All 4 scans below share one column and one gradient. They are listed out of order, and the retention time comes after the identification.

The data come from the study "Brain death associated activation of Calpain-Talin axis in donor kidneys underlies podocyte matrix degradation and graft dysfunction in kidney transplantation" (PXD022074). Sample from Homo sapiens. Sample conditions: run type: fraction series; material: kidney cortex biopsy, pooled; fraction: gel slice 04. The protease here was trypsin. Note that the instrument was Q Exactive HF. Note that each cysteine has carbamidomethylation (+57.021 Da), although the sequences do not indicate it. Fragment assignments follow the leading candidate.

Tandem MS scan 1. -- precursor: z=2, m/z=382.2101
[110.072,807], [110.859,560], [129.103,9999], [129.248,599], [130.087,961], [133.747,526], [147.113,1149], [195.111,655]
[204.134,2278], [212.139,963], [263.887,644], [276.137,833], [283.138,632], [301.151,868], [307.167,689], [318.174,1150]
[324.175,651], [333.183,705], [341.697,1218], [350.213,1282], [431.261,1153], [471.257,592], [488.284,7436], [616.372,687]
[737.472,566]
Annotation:
129.103 → y(1)-18
130.087 → y(1)-17
147.113 → y(1)
204.134 → y(2)
212.139 → b(2)-64
276.137 → b(2)
301.151 → y(3)-17
318.174 → y(3)
350.213 → precursor-64(2+)
431.261 → y(4)
471.257 → y(5)-17
488.284 → y(5)
616.372 → y(6)
Possible identities:
* M(+15.99)KGLNGK (prob. 0.99)
RT: 18.0 min

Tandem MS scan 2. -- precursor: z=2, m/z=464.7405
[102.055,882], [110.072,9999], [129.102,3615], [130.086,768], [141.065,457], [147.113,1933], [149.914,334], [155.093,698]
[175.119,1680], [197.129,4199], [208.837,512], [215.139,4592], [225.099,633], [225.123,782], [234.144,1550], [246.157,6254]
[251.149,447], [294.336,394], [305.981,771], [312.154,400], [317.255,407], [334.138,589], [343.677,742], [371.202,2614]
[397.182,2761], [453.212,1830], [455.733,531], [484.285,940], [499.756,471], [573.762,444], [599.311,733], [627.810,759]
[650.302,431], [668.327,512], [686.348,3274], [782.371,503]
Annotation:
102.055 → a(1)
110.072 → H immonium
129.102 → y(1)-18
130.086 → y(1)-17
147.113 → y(1)
215.139 → a(2)
225.099 → int(HS)
225.123 → b(2)-18
234.144 → y(2)
251.149 → int(LH)
312.154 → b(3)-18
343.677 → y(6)(2+)
371.202 → y(3)
453.212 → int(SDLH)
455.733 → precursor-18(2+)
484.285 → y(4)
599.311 → y(5)
668.327 → y(6)-18
686.348 → y(6)
782.371 → b(7)
Possible identities:
* ELSDLHSK (prob. 0.99)
RT: 22.8 min

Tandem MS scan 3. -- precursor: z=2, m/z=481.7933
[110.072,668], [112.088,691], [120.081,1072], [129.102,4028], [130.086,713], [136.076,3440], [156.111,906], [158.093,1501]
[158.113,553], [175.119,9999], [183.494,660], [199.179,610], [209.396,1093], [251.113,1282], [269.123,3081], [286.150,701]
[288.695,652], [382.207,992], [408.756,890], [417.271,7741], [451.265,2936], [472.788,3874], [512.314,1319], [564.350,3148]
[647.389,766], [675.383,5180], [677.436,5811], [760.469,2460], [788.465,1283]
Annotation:
112.088 → R-17 immonium
136.076 → Y immonium
158.093 → y(1)-17
175.119 → y(1)
269.123 → b(2)-17
286.150 → b(2)
382.207 → b(3)-17
408.756 → y(6)-17(2+)
417.271 → y(6)(2+)
451.265 → y(3)
472.788 → precursor-18(2+)
512.314 → b(4)
564.350 → y(4)
647.389 → a(5)
675.383 → b(5)
677.436 → y(5)
760.469 → a(6)
788.465 → b(6)
Possible identities:
* ERIIYIR (prob. 0.99)
RT: 34.3 min

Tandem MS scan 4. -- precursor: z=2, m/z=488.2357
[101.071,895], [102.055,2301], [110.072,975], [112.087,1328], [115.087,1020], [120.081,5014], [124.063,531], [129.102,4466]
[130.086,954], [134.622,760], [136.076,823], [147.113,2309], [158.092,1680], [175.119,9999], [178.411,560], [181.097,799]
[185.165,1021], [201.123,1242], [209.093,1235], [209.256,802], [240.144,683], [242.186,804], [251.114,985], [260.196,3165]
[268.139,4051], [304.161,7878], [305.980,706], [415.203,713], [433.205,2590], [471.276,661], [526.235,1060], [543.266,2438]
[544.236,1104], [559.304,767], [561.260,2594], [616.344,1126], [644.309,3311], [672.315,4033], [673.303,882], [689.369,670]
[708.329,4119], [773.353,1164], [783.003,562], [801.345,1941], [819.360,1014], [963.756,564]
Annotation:
101.071 → Q immonium
102.055 → E immonium
112.087 → R-17 immonium
120.081 → F immonium
158.092 → y(1)-17
175.119 → y(1)
240.144 → a(2)
251.114 → b(2)-17
268.139 → b(2)
304.161 → y(2)
415.203 → b(3)
433.205 → y(3)
526.235 → b(4)-17
543.266 → b(4)
544.236 → y(4)-17
561.260 → y(4)
644.309 → a(5)
672.315 → b(5)
708.329 → y(5)
773.353 → a(6)
801.345 → b(6)
Possible identities:
* (-17.03)-QRFQEER (prob. 0.99)
RT: 26.0 min